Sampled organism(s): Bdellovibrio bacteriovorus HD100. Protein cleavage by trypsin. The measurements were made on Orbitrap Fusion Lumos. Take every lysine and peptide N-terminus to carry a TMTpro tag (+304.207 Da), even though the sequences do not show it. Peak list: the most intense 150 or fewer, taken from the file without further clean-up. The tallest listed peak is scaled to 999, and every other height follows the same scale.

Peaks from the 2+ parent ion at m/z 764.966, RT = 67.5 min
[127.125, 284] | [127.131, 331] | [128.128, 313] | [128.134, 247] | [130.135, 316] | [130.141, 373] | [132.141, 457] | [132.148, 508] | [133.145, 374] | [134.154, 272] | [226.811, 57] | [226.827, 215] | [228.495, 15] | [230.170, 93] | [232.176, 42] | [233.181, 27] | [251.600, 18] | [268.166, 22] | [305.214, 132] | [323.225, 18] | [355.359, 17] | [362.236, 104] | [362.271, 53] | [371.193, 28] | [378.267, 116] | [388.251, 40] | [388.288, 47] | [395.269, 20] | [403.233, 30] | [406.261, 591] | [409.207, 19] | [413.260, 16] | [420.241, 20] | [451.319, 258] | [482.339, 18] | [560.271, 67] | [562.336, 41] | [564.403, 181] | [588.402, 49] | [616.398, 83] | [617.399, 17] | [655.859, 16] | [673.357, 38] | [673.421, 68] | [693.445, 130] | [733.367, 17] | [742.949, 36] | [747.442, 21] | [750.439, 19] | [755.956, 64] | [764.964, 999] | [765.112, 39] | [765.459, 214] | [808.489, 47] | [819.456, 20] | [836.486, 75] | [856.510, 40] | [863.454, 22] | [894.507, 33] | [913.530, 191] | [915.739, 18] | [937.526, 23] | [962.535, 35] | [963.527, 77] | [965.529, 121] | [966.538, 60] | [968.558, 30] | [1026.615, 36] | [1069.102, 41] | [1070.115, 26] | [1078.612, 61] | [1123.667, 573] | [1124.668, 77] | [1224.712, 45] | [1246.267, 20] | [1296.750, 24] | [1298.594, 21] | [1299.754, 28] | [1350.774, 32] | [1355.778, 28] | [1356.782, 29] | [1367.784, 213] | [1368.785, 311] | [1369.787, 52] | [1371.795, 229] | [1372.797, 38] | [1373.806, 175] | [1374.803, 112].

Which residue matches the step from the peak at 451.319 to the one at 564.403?
The gap equals 113.084 and corresponds to leucine or isoleucine (L/I), which has a residue mass of 113.084.

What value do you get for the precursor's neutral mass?
The neutral mass is 1527.917 Da, from (m/z − 1.00728) × 2.

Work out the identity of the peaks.
- 451.32: y1
- 564.40: y2
- 693.45: y3
- 856.51: y4
- 913.53: y5
- 1026.62: y6
- 1123.67: y7
- 562.34: y7^2+
- 406.26: b1
- 616.40: b3
- 673.42: b4
- 836.49: b5
- 965.53: b6
- 1078.61: b7
- 420.24: y4-NH3^2+
- 378.27: a1
- 588.40: a3
- 808.49: a5
- 937.53: a6
- 755.96: parent-H2O^2+
- 764.96: parent^2+
- 268.17: internal PLG
- 560.27: internal PLGYE
- 673.36: internal PLGYEL
- 305.21: cleaved tag
- 127.13: reporter
- 127.13: reporter
- 128.13: reporter
- 128.13: reporter
- 130.14: reporter
- 130.14: reporter
- 132.14: reporter
- 132.15: reporter
- 133.15: reporter
- 134.15: reporter
- 617.40: b3 isotope
- 765.46: parent^2+ isotope
- 966.54: b6 isotope
- 1124.67: y7 isotope

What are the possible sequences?
TPLGYELK
Confidence: secure

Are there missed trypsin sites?
Zero.

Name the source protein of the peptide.
Purine nucleoside phosphorylase (Bd3792, Q6MGX7), residues 6 to 13.